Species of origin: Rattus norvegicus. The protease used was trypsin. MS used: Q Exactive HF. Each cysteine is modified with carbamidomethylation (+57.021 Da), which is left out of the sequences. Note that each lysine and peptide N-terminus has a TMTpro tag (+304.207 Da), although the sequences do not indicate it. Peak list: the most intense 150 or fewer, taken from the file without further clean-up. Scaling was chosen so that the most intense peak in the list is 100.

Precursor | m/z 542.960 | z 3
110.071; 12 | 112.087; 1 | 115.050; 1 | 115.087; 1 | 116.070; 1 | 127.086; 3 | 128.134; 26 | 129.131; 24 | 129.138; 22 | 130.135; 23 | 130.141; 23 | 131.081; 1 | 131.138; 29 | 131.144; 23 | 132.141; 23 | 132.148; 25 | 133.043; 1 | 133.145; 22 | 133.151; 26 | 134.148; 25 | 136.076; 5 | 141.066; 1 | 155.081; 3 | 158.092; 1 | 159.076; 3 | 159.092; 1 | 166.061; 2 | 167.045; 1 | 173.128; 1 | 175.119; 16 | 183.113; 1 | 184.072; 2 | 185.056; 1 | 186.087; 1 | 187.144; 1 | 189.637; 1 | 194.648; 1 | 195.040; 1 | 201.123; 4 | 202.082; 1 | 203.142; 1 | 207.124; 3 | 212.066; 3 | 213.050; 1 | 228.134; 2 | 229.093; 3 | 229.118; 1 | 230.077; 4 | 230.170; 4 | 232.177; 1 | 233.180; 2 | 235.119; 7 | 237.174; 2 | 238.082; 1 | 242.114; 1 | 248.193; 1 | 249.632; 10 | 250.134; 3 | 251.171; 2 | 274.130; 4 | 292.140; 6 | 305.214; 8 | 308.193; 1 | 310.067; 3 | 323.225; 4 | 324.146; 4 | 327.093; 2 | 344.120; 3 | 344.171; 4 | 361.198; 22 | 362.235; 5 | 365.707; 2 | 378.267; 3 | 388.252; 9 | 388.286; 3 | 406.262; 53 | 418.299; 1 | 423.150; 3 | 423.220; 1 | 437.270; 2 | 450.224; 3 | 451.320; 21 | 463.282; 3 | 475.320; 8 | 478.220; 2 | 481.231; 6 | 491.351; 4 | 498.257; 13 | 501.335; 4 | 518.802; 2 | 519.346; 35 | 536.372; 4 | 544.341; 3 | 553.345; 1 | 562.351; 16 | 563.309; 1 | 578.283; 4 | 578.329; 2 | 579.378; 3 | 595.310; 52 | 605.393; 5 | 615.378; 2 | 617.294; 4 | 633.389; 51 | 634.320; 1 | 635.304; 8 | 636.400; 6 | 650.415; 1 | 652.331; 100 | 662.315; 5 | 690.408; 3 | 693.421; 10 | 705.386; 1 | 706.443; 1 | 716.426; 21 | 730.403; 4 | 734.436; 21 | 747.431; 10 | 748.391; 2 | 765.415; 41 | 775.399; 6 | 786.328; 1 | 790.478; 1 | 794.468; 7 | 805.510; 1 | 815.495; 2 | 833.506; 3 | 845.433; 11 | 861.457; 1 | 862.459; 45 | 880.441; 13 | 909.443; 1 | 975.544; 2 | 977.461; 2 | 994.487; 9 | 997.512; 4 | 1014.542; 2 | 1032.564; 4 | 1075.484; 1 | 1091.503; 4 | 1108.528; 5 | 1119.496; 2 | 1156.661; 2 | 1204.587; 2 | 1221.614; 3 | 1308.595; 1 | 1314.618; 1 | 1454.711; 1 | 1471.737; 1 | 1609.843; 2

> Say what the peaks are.
* 175.119 = y1 +R
* 361.198 = y2 +W
* 498.257 = y3 +H
* 249.632 = y3^2
* 595.310 = y4 +P
* 652.331 = y5 +G
* 765.415 = y6 +L
* 880.441 = y7 +D
* 994.487 = y8 +N
* 1108.528 = y9 +N
* 1221.614 = y10 +L
* 406.262 = b1 +T
* 519.346 = b2 +L
* 633.389 = b3 +N
* 747.431 = b4 +N
* 862.459 = b5 +D
* 975.544 = b6 +L
* 1032.564 = b7 +G
* 158.092 = y1-17
* 344.171 = y2-17
* 481.231 = y3-17
* 578.283 = y4-17
* 635.304 = y5-17
* 748.391 = y6-17
* 977.461 = y8-17
* 1091.503 = y9-17
* 1204.587 = y10-17
* 501.335 = b2-18
* 615.378 = b3-18
* 730.403 = b4-17
* 845.433 = b5-17
* 378.267 = a1
* 491.351 = a2
* 605.393 = a3
* 127.086 = GP-28 internal
* 155.081 = GP internal
* 201.123 = DL-28 internal
* 202.082 = ND-28 internal
* 207.124 = PH-28 internal
* 228.134 = LN internal
* 229.093 = NN internal
* 229.118 = DL internal
* 230.077 = ND internal
* 235.119 = PH internal
* 292.140 = GPH internal
* 324.146 = HW internal
* 344.120 = NND internal
* 478.220 = GPHW internal
* 110.071 = Imm-H
* 112.087 = Imm-R-17
* 159.092 = Imm-W
* 305.214 = intact tag
* 128.134 = tag reporter
* 129.131 = tag reporter
* 129.138 = tag reporter
* 130.135 = tag reporter
* 130.141 = tag reporter
* 131.138 = tag reporter
* 131.144 = tag reporter
* 132.141 = tag reporter
* 132.148 = tag reporter
* 133.145 = tag reporter
* 133.151 = tag reporter
* 134.148 = tag reporter
* 250.134 = y3^2 M+1

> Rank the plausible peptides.
* TLNNDLGPHWR [0.99]
Likely interfering peptide: GLSATVTGGQK, charge 3, m/z 542.99; its peaks: y1 451.320, b2 475.320, b3 562.351, y2 579.378, y3 636.400, y4 693.421, b5 734.436, y5 794.468, b6 833.506